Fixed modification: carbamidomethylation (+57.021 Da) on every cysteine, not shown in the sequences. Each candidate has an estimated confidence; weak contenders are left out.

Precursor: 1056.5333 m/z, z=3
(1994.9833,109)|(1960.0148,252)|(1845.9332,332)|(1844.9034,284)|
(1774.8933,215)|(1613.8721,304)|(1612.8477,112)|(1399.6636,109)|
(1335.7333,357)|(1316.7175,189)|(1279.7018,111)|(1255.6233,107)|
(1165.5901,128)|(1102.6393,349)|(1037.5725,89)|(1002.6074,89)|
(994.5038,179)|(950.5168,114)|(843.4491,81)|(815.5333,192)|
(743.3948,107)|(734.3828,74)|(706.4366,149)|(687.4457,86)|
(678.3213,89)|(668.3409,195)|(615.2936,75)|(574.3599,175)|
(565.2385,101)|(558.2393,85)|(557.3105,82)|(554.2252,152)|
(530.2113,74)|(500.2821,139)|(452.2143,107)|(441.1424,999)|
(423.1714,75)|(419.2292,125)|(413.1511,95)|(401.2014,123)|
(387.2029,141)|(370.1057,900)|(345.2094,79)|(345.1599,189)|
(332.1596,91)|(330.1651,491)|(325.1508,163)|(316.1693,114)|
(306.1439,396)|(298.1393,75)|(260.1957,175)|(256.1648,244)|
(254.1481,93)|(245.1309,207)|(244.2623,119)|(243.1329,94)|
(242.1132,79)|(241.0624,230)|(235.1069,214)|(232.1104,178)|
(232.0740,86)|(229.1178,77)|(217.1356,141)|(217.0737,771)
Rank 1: SELACVYAALMLADDDIDVTADKINTVLK, probability 90%
Calculated monoisotopic mass: 3166.5778 Da
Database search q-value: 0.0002
Protein match: Large ribosomal subunit protein P1 (G4VJS1)
Position in protein: 4-32
Organism: Schistosoma mansoni
Stretches of unproven order: S1-L3, C5-L12, D14-I17, D18-V19, T20-D22, N25-V27, L28-K29
Peak assignments: y2 260.1957, y5 574.3599, y6 687.4457, y7 815.5333, y10 1102.6393, y12 1316.7175, y16 1774.8933, y17 1845.9332, b3 330.1651, b4 401.2014

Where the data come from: The biological material was derived from Schistosoma mansoni. Protease for the digest: trypsin.